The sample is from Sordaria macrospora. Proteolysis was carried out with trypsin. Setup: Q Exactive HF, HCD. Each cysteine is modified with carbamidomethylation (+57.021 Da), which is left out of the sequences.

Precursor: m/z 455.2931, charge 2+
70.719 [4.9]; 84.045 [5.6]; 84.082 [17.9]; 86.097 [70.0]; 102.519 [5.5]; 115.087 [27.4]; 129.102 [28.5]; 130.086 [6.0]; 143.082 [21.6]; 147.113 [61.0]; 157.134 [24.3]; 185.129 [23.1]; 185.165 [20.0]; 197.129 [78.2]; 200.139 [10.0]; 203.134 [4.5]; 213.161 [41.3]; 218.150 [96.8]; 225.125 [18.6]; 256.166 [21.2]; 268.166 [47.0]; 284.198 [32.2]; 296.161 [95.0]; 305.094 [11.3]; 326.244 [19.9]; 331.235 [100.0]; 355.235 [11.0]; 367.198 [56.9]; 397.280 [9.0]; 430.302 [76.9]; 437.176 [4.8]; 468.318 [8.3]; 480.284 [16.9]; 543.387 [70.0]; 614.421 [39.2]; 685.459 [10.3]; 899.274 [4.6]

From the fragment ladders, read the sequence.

The precursor sits at m/z 455.2931 with charge 2+, so the neutral mass is 908.572 Da.

y series, C-terminal residue first, counted from water plus a proton (19.018):
y1 147.113: +128.095 = K
y2 218.150: +71.037 = A
y3 331.235: +113.085 = L/I
y4 430.302: +99.067 = V
y5 543.387: +113.085 = L/I
y6 614.421: +71.034 = A
y7 685.459: +71.038 = A
Last y ion to MH+: 224.12 = unidentified residues

The b series goes from the N-terminus, and its starting value is a proton (1.007):
b? 225.125: +224.118 = unidentified residues
b? 296.161: +71.036 = A
b? 367.198: +71.037 = A
b? 480.284: +113.086 = L/I

Combined: {224.118}AALVLAK. These steps give only the mass of each gap. L is written for L/I.

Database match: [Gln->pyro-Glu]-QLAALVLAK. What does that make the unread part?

224.118 Da is [Gln->pyro-Glu]-QL, whose residues add up to 224.116.
Peptide mass: 908.570 Da (calculated).

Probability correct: 99%
Peak identities:
331.235	y3
218.150	y2
296.161	b3
197.129	a2
430.302	y4
86.097	L/I immonium
543.387	y5
147.113	y1
367.198	b4
268.166	a3
213.161	internal LV
614.421	y6
284.198	internal ALV
129.102	y1-H2O
115.087	internal AA-CO
157.134	internal LA-CO
185.129	internal LA
143.082	internal AA
256.166	internal LAA
185.165	internal LV-CO
326.244	internal LVL
225.125	b2
84.082	K-NH3 immonium
480.284	b5
355.235	internal AALV
685.459	y7
200.139	y2-H2O
397.280	internal ALVL
130.086	y1-NH3
84.045	a1